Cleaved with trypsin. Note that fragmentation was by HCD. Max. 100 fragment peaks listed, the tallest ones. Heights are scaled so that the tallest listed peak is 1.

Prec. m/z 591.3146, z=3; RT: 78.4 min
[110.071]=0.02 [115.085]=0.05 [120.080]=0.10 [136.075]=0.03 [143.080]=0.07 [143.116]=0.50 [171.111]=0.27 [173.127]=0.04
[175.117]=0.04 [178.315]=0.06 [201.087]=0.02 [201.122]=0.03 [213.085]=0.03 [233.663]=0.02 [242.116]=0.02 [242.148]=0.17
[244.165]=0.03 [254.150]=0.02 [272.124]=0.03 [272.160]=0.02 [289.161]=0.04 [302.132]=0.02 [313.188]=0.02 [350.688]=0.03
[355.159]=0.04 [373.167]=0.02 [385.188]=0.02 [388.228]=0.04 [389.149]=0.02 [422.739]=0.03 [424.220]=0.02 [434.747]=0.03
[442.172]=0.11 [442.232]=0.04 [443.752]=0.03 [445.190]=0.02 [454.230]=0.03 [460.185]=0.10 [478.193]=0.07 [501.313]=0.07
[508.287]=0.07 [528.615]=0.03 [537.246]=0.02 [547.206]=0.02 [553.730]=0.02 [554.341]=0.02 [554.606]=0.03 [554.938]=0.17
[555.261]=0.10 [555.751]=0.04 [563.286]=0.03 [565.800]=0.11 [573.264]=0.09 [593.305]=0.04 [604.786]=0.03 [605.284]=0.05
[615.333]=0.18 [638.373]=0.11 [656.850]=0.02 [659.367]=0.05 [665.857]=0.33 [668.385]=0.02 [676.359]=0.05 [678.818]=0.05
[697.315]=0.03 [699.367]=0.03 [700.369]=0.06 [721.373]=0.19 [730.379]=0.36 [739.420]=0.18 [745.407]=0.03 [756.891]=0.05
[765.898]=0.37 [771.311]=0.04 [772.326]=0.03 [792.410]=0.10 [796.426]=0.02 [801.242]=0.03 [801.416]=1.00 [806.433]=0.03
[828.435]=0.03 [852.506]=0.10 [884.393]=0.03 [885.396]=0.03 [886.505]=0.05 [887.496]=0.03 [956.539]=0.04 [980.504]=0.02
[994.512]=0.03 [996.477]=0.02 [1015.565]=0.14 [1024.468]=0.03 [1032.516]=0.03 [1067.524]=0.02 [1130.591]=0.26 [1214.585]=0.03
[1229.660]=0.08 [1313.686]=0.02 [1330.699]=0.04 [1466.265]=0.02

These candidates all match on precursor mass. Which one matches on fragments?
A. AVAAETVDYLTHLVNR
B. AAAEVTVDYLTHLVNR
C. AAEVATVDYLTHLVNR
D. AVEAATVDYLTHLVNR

AVAAETVDYLTHLVNR, candidate A.

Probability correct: 99%
What each peak is: 175.117 is y1 | 289.161 is y2 | 388.228 is y3 | 501.313 is y4 | 638.373 is y5 | 739.420 is y6 | 852.506 is y7 | 1015.565 is y8 | 508.287 is y8^2 | 1130.591 is y9 | 565.800 is y9^2 | 1229.660 is y10 | 615.333 is y10^2 | 1330.699 is y11 | 665.857 is y11^2 | 730.379 is y12^2 | 765.898 is y13^2 | 801.416 is y14^2 | 171.111 is b2 | 242.148 is b3 | 313.188 is b4 | 442.232 is b5 | 1313.686 is y11-NH3 | 656.850 is y11-H2O^2 | 721.373 is y12-H2O^2 | 756.891 is y13-H2O^2 | 792.410 is y14-H2O^2 | 424.220 is b5-H2O | 143.116 is a2 | 115.085 is AA-CO internal | 143.080 is AA internal | 173.127 is TV-CO internal | 201.087 is AE internal | 201.122 is TV internal | 272.124 is AAE internal | 302.132 is AET internal | 445.190 is ETVD internal | 110.071 is imm H | 136.075 is imm Y